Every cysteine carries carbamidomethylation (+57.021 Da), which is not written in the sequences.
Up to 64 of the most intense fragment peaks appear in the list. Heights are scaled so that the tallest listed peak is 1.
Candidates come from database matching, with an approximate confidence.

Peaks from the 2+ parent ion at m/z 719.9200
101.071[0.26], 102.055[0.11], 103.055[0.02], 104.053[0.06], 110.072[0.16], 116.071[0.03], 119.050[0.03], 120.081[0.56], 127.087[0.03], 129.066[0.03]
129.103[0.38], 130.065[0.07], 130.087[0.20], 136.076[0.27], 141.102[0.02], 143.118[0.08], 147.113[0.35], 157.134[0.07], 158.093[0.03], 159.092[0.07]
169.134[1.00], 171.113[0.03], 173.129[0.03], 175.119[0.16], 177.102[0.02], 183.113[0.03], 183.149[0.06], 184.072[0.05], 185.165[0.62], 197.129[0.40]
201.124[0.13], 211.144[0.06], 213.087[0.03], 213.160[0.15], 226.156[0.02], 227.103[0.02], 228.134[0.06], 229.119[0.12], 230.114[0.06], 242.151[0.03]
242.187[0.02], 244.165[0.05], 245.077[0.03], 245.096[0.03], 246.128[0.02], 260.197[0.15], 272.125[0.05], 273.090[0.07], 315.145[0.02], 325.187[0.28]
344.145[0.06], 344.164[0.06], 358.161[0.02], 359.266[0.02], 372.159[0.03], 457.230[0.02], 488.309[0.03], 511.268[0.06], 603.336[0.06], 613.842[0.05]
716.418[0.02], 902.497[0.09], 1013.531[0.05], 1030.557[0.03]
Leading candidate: VIPVQWIDEVLK [very high, 99%]
PTMs: none | Calculated monoisotopic mass: 1437.8232 Da | Explained intensity: 43% | Bonds covered: 9 of 11 | Protein's organism: Vibrio anguillarum
Peak identities: {"101.07": "imm Q", "102.06": "imm E", "129.10": "y1-H2O", "130.09": "y1-NH3", "147.11": "y1", "159.09": "imm W", "185.17": "a2", "213.16": "b2", "242.19": "y2-H2O", "260.20": "y2", "325.19": "int PVQ", "344.15": "int DEV", "358.16": "int IDE", "359.27": "y3", "457.23": "int IDEV", "488.31": "y4", "511.27": "int PVQW", "603.34": "y5", "613.84": "y10++", "716.42": "y6", "902.50": "y7", "1013.53": "y8-NH3", "1030.56": "y8"}

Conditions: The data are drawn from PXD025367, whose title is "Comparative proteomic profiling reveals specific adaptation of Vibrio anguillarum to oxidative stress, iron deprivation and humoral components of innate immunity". The analysed material came from Vibrio anguillarum. Cultures in LB with 2% salt (LBs20) at 25°C harvested at several OD600 values or grown in M9va with salmon serum; pellet and secretome separated, bead homogenization, TCA precipitation, trypsin digestion, nanoLC-MS/MS on Ultimate 3000 with Q Exactive. The peptides come from proteins digested with trypsin. Setup: Q Exactive, HCD.